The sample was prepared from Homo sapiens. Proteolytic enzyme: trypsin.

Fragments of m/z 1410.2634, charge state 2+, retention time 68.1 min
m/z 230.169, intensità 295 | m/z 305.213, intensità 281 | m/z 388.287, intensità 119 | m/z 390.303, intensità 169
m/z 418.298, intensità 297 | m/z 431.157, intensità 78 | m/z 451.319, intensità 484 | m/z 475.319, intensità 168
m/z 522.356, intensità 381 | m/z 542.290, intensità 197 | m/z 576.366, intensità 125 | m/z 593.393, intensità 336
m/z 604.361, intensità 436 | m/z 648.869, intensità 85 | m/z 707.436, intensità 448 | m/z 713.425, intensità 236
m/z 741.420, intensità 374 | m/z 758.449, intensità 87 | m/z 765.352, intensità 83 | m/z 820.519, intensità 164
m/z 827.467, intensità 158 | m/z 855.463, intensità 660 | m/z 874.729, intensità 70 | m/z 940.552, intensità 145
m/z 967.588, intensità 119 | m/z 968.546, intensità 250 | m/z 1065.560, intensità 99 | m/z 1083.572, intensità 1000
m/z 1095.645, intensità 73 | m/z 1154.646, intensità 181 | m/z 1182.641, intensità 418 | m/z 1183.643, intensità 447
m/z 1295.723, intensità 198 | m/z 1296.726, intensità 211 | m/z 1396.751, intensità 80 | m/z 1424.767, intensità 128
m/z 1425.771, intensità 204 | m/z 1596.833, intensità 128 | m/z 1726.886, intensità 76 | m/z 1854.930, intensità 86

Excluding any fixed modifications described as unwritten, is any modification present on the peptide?
Yes, specifically a TMTpro tag on the N-terminus and a TMTpro tag on K20.

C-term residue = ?
K, lysine.

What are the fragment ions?
y1 = 451.319, y2 = 522.356, y3 = 593.393, y4 = 707.436, y5 = 820.519, y6 = 967.588, y7 = 1095.645, b1 = 418.298, b2 = 475.319, b3 = 604.361, b4 = 741.420, b5 = 855.463, b6 = 968.546, b7 = 1083.572, b8 = 1182.641, b9 = 1295.723, b10 = 1424.767, b7-H2O = 1065.560, a1 = 390.303, a3 = 576.366, a4 = 713.425, a5 = 827.467, a6 = 940.552, a8 = 1154.646, tag ion = 305.213, b8 isotope = 1183.643, b9 isotope = 1296.726, b10 isotope = 1425.771

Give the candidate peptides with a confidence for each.
(+304.21)-LGEHNIDVLEGNEQFINAAK(+304.21) [very strong]

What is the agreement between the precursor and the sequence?
theoretical_mz=1410.2628; error=+0.4 ppm.

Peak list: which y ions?
y1, y2, y3, y4, y5, y6 and y7.